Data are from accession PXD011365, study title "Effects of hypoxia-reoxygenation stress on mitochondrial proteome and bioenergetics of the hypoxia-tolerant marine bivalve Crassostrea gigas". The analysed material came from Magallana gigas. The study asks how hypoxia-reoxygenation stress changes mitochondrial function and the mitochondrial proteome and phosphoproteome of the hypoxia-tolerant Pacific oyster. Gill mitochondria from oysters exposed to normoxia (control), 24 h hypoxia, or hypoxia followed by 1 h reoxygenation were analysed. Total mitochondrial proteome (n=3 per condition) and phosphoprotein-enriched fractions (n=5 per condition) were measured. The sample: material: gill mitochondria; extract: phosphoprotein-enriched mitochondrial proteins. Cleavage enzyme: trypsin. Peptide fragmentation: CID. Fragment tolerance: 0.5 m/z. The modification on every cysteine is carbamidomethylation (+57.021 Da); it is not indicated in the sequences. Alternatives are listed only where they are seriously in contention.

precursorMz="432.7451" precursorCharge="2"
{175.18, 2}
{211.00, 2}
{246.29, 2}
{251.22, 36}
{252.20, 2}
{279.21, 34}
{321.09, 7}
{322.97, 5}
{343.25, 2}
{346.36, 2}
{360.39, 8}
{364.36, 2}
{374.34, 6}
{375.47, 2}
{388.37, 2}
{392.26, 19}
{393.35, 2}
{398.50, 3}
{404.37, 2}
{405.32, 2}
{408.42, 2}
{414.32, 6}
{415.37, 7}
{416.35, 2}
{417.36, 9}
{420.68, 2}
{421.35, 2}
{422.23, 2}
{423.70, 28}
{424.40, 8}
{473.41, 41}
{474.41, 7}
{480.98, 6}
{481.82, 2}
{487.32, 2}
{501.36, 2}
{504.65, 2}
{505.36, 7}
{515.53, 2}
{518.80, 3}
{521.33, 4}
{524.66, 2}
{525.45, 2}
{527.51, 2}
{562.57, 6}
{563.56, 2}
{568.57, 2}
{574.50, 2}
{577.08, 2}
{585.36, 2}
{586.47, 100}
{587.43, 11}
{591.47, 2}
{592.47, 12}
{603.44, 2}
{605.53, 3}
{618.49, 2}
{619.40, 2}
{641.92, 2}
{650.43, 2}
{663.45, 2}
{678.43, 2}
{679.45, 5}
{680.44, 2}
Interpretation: DYLLNVK (prob. 99%)
Chemical formula: C40H65N9O12
Precursor mass error: +0.4 ppm
Bonds covered: 4 of 6
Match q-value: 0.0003
Measured neutral mass: 863.476 Da
Fragment ions: 586.47 [y5], 473.41 [y4], 251.22 [a2], 279.21 [b2], 423.70 [precursor-H2O^2+], 392.26 [b3], 587.43 [y5 M+1], 360.39 [y3], 474.41 [y4 M+1], 505.36 [b4], 374.34 [b3-H2O], 246.29 [y2], 619.40 [b5], 343.25 [y3-NH3], 393.35 [b3 M+1]